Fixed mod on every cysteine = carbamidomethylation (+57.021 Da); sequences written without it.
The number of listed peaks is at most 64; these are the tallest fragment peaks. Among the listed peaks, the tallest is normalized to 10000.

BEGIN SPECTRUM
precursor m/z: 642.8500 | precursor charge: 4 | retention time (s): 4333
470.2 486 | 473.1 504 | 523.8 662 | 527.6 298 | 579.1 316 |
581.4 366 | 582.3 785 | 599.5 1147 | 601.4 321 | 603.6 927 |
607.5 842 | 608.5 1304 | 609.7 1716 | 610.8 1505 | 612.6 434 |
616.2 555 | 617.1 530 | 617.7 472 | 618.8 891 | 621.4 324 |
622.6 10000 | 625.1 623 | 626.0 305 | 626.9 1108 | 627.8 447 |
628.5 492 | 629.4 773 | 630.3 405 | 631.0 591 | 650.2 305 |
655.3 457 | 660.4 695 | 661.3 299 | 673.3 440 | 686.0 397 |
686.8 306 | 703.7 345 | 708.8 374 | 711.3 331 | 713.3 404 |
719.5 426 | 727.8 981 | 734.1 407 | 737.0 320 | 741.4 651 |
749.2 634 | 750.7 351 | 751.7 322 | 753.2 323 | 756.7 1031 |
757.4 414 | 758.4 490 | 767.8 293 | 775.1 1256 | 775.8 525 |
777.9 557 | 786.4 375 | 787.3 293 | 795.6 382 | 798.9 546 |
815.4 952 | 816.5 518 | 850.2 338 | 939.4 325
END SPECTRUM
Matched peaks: nothing assigned
Candidate: no confident match
Measured neutral mass: 2567.371 Da

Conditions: Sample conditions: material: liver. Digest: trypsin. For these spectra the fragmentation method was CID. Fragment m/z values are accurate only to about 0.5.